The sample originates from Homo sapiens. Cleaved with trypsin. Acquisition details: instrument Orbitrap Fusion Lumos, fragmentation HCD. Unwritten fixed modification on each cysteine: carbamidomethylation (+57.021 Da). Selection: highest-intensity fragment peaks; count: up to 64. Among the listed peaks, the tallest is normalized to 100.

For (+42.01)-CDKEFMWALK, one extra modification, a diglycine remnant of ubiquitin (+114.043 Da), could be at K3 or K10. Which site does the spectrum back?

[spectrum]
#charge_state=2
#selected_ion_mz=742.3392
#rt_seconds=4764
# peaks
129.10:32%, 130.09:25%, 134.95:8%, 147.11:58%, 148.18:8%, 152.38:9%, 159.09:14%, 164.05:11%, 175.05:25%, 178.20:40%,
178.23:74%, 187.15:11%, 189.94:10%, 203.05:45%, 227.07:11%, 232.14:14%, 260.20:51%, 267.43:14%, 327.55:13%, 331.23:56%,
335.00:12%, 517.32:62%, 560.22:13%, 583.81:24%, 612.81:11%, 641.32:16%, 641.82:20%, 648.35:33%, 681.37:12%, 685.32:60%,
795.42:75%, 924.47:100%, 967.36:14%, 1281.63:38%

A modification at K3 accounts for y4 at 517.32, y6 at 795.42 and y7 at 924.47, whereas one at K10 does not. The modified residue is K3: (+42.01)-CDK(+114.04)EFMWALK.

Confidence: confident, 99%
Peaks accounted for: 924.47 is y7; 795.42 is y6; 517.32 is y4; 147.11 is y1; 331.23 is y3; 260.20 is y2; 203.05 is b1; 1281.63 is y9; 648.35 is y5; 129.10 is y1-H2O; 130.09 is y1-NH3; 175.05 is a1; 583.81 is y8²⁺; 641.82 is y9²⁺ iso1; 641.32 is y9²⁺; 159.09 is imm. W; 967.36 is b6